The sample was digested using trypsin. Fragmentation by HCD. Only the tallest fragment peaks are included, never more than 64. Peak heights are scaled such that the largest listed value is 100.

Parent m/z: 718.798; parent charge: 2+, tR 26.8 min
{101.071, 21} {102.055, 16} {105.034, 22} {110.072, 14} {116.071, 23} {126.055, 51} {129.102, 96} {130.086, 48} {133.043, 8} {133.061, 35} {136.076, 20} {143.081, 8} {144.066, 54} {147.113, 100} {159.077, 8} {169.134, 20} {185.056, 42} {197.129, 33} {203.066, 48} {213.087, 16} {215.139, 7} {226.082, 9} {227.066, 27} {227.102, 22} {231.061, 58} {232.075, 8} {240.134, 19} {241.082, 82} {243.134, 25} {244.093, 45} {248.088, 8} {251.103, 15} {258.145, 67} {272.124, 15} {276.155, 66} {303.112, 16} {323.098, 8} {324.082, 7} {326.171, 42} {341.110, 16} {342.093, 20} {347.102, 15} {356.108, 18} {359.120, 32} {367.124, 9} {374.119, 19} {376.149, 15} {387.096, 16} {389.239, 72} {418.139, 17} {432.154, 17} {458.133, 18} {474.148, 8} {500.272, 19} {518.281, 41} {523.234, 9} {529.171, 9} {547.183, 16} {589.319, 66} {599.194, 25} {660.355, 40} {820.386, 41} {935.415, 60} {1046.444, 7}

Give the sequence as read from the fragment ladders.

Precursor m/z 718.798 at 2+ works out to 1435.581 Da neutral mass.

y ions read from the C-terminal end; the starting point is water plus a proton (19.018):
y1 147.113: +128.095 = K
y2 276.155: +129.042 = E
y3 389.239: +113.084 = L/I
y4 518.281: +129.042 = E
y5 589.319: +71.038 = A
y6 660.355: +71.036 = A
y7 820.386: +160.031 = C(+57.02)
y8 935.415: +115.029 = D
From the end of the y ladder to the whole peptide (MH+): 501.17 = a gap, left open

Take a proton (1.007) as the start and read the b series from the N-terminus:
b1 144.066: +143.059 = T with the terminal +42.01
b3 374.119: +230.053 = maybe D + D

b 374.119 plus y 935.415 differs from the neutral mass plus two protons by 128.06 = Q

Reading, N- to C-terminus: [Acetyl]-T<gap 230.053>QDC[Carbamidomethyl]AAELEK (unresolved stretches are given as masses). Each L may be isoleucine.

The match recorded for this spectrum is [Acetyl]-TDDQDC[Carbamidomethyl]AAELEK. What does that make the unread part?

230.053 Da is DD, whose residues add up to 230.054.
Total: 1435.577 Da calculated, 1435.581 Da from the precursor.

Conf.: confident, 99%
Annotated peaks: 101.07 imm Q, 102.06 imm E, 116.07 a1+, 129.10 y1-H2O+, 130.09 y1-NH3+, 133.04 imm C(cam), 143.08 int. AA, 144.07 b1+, 147.11 y1+, 203.07 int. DD-CO, 215.14 int. EL-CO, 231.06 int. DD, 232.08 int. C[Carbamidomethyl]A, 241.08 b2-H2O+, 243.13 int. EL, 244.09 int. DQ, 258.15 y2-H2O+, 272.12 int. AAE, 276.16 y2+, 303.11 int. C[Carbamidomethyl]AA, 347.10 int. DC[Carbamidomethyl]A, 356.11 b3-H2O+, 359.12 int. DDQ, 374.12 b3+, 389.24 y3+, 418.14 int. DC[Carbamidomethyl]AA, 432.15 int. C[Carbamidomethyl]AAE, 474.15 int. DDQD, 500.27 y4-H2O+, 518.28 y4+, 523.23 y9-H2O++, 589.32 y5+, 599.19 b5-H2O+, 660.36 y6+, 820.39 y7+, 935.42 y8+, 1046.44 y9-NH3+